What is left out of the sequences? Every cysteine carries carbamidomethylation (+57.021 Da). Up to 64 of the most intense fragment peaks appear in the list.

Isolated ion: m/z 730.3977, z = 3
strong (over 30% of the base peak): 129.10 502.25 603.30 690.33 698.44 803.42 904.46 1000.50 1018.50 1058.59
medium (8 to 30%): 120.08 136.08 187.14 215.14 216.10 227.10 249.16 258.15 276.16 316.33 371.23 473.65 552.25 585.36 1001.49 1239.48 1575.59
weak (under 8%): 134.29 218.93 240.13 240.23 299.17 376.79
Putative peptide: KEITLLMQTLNTLSTPEEK
Match probability: 99%
Also possible: none
Modifications: none
Formula: C95H165N23O33S
Theoretical neutral mass: 2188.1661 Da
Bonds covered: 12 of 18
Source protein: Alpha-taxilin (TXLNA, P40222)
Protein's organism: Homo sapiens
Stretches of unproven order: K1-E2, T4-L5, M7-T9, P16-E17, E18-K19
Matched peaks:
- y6, 690.33
- y4, 502.25
- y7, 803.42
- y9, 1018.50
- y5, 603.30
- y8, 904.46
- b6, 698.44
- y1-18, 129.10
- y9-18, 1000.50
- b9, 1058.59
- IT-28 internal, 187.14
- b5, 585.36
- y2, 276.16
- y9-17, 1001.49
- NT internal, 216.10
- IT internal, 215.14
- PE internal, 227.10
- b2, 258.15
- b3, 371.23
- b2-18, 240.13

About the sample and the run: The sample comes from Homo sapiens. These are HCD spectra.